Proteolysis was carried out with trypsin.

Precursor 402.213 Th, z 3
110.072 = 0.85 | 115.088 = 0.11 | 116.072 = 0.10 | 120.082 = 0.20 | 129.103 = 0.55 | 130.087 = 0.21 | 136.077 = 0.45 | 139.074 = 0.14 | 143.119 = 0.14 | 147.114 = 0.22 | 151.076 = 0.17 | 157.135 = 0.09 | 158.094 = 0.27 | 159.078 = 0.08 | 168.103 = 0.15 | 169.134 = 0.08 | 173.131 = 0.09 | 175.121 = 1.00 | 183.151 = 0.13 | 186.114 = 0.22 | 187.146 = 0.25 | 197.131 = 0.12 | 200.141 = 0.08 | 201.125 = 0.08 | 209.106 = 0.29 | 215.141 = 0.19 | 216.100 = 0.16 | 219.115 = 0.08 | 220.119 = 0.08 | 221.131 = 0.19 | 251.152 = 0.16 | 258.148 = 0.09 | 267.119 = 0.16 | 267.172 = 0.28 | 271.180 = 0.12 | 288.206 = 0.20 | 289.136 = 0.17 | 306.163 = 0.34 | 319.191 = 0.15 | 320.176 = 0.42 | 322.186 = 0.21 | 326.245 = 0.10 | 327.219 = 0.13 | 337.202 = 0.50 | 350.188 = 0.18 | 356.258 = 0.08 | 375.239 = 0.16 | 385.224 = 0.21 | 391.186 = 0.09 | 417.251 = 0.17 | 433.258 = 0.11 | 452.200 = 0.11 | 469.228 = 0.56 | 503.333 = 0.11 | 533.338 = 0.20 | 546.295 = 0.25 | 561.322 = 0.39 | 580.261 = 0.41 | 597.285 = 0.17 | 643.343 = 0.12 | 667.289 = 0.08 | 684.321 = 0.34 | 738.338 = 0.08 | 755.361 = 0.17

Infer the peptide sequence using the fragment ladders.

Precursor at m/z 402.213 and 3+, hence neutral mass 1203.617 Da.

Beginning at water plus a proton (19.018), read the y ions from the C-terminus:
y1 175.121: +156.103 = R
y2 306.163: +131.042 = M
y3 469.228: +163.065 = Y
y4 597.285: +128.057 = Q
y5 684.321: +87.036 = S
y6 755.361: +71.040 = A
From: last y ion; to: whole peptide (MH+); difference: 449.26 = unidentified residues

Here is the b series, read from the N-terminus and starting from a proton (1.007):
b2 200.141: +199.134 = a gap, perhaps A + K
b3 337.202: +137.061 = H

Given the precursor mass, the b ion at 337.202 and the y ion at 755.361 break bonds that are 113.07 apart: L/I

So far the sequence reads [gap 199.134]HLASQYMR, with masses in place of the unread parts. L = Leu or Ile.

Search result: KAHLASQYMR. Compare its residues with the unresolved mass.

199.134: KA, 199.132 by calculation
Peptide mass: 1203.618 Da (calculated).

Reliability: very high
What each peak is: 110.072 (imm(H)), 136.077 (imm(Y)), 158.094 (y(1)-NH3), 159.078 (AS internal), 175.121 (y(1)), 200.141 (b(2)), 209.106 (AH internal), 216.100 (SQ internal), 251.152 (HL internal), 289.136 (y(2)-NH3), 306.163 (y(2)), 319.191 (b(3)-H2O), 320.176 (b(3)-NH3), 337.202 (b(3)), 433.258 (b(4)-NH3), 452.200 (y(3)-NH3), 469.228 (y(3)), 580.261 (y(4)-NH3), 597.285 (y(4)), 667.289 (y(5)-NH3), 684.321 (y(5)), 738.338 (y(6)-NH3), 755.361 (y(6))